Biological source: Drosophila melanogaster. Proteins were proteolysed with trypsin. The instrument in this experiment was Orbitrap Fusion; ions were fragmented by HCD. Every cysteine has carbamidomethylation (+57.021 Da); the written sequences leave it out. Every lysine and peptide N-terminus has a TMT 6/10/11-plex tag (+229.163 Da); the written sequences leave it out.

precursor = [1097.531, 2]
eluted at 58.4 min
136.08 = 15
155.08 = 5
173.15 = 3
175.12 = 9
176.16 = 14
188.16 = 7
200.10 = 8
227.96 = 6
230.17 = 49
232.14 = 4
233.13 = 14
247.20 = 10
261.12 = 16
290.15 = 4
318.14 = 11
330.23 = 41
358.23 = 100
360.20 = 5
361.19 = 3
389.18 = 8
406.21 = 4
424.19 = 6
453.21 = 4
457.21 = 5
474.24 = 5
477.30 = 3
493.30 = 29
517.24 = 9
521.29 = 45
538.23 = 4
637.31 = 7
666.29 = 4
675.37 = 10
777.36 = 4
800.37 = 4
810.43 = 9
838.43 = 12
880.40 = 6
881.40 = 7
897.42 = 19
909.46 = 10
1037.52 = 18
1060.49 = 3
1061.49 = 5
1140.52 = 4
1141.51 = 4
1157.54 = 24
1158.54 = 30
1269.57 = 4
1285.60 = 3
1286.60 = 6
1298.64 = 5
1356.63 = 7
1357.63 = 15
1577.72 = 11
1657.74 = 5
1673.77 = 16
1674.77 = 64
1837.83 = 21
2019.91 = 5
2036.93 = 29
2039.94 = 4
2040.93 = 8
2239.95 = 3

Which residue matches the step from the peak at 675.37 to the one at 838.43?
A residue mass of 163.06, that of tyrosine (Y), matches the observed gap of 163.06.

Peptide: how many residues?
16 residues long.

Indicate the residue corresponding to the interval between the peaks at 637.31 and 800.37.
Gap: 163.06 | Match: tyrosine (Y) | Residue mass: 163.06

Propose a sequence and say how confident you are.
QYPGYAQPYPYYNQGR
Conf.: 99%

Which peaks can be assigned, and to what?
175.12 y1 | 232.14 y2 | 360.20 y3 | 474.24 y4 | 637.31 y5 | 800.37 y6 | 897.42 y7 | 1060.49 y8 | 1157.54 y9 | 1285.60 y10 | 1356.63 y11 | 1673.77 y14 | 358.23 b1 | 521.29 b2 | 675.37 b4 | 838.43 b5 | 909.46 b6 | 1037.52 b7 | 457.21 y4-NH3 | 880.40 y7-NH3 | 1140.52 y9-NH3 | 330.23 a1 | 493.30 a2 | 810.43 a5 | 155.08 PG internal | 200.10 AQ internal | 233.13 YP-CO internal | 261.12 YP internal | 318.14 YPG internal | 389.18 QPY internal | 424.19 YPY internal | 517.24 PGYAQ internal | 538.23 PYYN internal | 666.29 PYYNQ internal | 136.08 imm. Y | 230.17 cleaved tag | 881.40 y7-NH3 isotope | 1141.51 y9-NH3 isotope | 1158.54 y9 isotope

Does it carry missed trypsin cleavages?
None were missed.

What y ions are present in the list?
y1, y2, y3, y4, y5, y6, y7, y8, y9, y10, y11 and y14.

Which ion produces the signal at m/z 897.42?
The m/z 897.42 peak is y7, meaning the last 7 residues (PYYNQGR), charge 1+.